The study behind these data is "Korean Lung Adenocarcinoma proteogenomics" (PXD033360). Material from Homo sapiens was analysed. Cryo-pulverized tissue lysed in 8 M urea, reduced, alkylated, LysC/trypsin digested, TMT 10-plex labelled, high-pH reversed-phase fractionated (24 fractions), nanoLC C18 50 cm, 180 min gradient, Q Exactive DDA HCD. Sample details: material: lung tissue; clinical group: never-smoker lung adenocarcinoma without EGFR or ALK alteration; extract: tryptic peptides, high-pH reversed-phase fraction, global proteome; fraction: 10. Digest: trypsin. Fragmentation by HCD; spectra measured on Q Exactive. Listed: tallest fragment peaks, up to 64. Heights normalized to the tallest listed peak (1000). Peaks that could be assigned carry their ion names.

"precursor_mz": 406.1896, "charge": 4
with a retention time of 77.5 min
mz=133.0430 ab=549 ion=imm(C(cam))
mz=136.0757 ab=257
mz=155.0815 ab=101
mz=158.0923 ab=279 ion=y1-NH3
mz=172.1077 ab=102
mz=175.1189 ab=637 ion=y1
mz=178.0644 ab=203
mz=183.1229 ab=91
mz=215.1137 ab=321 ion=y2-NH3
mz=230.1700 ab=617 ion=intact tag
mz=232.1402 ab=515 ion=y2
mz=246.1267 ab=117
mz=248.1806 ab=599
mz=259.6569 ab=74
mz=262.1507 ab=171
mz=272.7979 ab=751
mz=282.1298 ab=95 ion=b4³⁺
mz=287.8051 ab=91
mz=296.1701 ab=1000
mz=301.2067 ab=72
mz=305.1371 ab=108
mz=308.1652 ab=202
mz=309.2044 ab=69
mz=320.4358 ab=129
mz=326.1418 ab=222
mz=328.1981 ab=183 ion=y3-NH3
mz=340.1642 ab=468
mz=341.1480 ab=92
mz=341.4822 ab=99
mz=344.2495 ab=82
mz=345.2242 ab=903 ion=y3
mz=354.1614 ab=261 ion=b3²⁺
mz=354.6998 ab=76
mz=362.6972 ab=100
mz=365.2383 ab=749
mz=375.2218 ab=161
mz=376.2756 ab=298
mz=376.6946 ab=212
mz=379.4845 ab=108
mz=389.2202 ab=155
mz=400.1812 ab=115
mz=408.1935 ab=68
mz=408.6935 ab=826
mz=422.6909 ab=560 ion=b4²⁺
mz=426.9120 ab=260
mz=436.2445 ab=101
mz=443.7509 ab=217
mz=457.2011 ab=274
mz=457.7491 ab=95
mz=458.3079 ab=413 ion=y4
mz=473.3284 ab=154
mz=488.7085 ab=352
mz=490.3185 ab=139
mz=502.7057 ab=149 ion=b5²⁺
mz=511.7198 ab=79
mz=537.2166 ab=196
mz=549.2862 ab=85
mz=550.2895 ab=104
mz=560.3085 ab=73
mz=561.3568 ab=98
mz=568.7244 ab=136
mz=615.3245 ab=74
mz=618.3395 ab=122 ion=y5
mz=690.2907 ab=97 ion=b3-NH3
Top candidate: [TMT6plex]-R[Deamidated]C[Carbamidomethyl]C[Carbamidomethyl]HC[Carbamidomethyl]C[Carbamidomethyl]LLGR
Probability correct: 90%
Other contenders: none
Backbone bonds with an ion: 7 of 9; Protein: Fibulin-1 (FBLN1, P23142); Observed mass: 1620.729 Da; Order taken from the database: R1-C3